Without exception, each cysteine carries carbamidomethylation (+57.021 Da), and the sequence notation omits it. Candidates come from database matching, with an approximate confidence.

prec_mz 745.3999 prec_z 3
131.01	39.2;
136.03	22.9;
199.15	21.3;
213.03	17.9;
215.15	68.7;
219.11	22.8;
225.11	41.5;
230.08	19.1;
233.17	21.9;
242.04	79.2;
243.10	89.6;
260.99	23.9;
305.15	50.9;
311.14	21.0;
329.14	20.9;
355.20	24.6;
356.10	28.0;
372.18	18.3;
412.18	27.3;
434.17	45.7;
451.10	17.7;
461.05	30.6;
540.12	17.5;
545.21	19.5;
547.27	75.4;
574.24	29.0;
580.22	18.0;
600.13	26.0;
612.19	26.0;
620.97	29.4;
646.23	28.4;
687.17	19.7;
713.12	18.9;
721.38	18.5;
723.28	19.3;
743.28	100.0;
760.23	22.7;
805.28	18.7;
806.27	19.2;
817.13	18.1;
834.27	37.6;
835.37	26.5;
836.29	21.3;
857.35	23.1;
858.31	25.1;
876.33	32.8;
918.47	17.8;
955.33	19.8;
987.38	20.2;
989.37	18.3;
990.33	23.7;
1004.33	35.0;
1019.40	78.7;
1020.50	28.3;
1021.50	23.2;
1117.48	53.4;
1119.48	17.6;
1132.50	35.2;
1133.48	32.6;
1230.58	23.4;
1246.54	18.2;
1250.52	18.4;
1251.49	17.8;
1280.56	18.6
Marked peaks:
Imm-Y 136.03
b2 242.04
y3 305.15
b3 355.20
y7(2+) 372.18
y4 434.17
y14(3+) 545.21
y5 547.27
y6 646.23
y7 743.28
y13(2+) 760.23
y8 857.35
y9-NH3 987.38
y9 1004.33
y10 or b9 1117.48
b10 1230.58
y11 1280.56
Top hit: LQLFVDHTYLFNPVIETGK 99%
Molecular formula: C106H160N24O29; Calculated monoisotopic mass: 2233.1783 Da; Explained intensity: 34%; Backbone bonds with an ion: 12 of 18; Species: Trichodesmium erythraeum

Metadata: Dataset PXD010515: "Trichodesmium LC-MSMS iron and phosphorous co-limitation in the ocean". Organism: Trichodesmium erythraeum IMS101. Sample conditions: strain: IMS101. Enzyme used for proteolysis: trypsin. The instrument used was Orbitrap Fusion. Fragment masses are of low resolution, good to about 0.5 m/z.